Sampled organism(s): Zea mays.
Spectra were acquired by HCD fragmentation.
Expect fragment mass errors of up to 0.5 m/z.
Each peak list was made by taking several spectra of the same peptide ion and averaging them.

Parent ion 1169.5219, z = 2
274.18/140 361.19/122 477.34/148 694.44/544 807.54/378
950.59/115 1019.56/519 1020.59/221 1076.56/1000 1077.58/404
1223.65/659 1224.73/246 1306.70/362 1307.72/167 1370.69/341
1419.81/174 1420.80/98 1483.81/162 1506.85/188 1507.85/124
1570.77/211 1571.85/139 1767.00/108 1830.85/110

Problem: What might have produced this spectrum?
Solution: FSGDTPYSLM[Oxidation]FGPDIC[Carbamidomethyl]GTQTK [99%]

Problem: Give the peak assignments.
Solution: 274.18 is b3-H2O; 477.34 is y4; 694.44 is y6; 807.54 is y7; 950.59 is b9-H2O; 1019.56 is y9; 1020.59 is y9 M+1; 1076.56 is y10; 1077.58 is y10 M+1; 1223.65 is y11; 1224.73 is y11 M+1; 1370.69 is y12; 1483.81 is y13; 1570.77 is y14; 1571.85 is y14 M+1; 1830.85 is y16

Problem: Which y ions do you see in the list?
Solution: y4, y6, y7, y9, y10, y11, y12, y13, y14 and y16.